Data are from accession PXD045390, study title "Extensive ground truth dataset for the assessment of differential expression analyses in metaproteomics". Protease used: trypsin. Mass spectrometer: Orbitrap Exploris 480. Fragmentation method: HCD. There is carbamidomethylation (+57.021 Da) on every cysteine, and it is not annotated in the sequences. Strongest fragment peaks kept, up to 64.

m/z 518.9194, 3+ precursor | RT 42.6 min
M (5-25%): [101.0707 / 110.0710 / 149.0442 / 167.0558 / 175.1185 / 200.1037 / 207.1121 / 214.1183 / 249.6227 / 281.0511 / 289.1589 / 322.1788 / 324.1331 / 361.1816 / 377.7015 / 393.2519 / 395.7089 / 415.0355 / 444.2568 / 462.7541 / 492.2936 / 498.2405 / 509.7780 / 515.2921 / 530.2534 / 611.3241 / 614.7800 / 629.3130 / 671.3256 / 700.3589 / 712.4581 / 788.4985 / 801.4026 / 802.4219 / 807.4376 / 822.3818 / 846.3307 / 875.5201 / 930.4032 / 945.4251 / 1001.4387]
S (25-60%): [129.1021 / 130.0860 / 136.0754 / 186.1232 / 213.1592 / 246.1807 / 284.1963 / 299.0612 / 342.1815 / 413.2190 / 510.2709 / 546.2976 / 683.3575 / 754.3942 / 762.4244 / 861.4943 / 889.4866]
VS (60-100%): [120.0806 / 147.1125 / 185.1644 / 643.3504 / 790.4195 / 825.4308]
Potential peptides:
- NVIVQATCHGADNR (prob. 90%)
Monoisotopic mass: 1553.7369 Da | Mass error: -0.3 ppm | Share of listed intensity explained: 11% | Bonds covered: 6 of 13 | Order not fixed by the main ion series: N1-V2, V4-Q5, T7-D12
Fragment ions:
175.1185	y(1)
289.1589	y(2)
930.4032	y(8)
1001.4387	y(9)
614.7800	y(11)^2+
671.3256	y(12)^2+
214.1183	b(2)
186.1232	a(2)
101.0707	immonium Q
110.0710	immonium H
Probable co-eluting peptide: RSTVAQFVK, 2+, precursor 518.30. Ions: y(1) 147.1125, y(2) 246.1807, y(3) 393.2519, b(4) 444.2568, b(5) 515.2921, b(6) 643.3504, b(7) 790.4195, b(8) 889.4866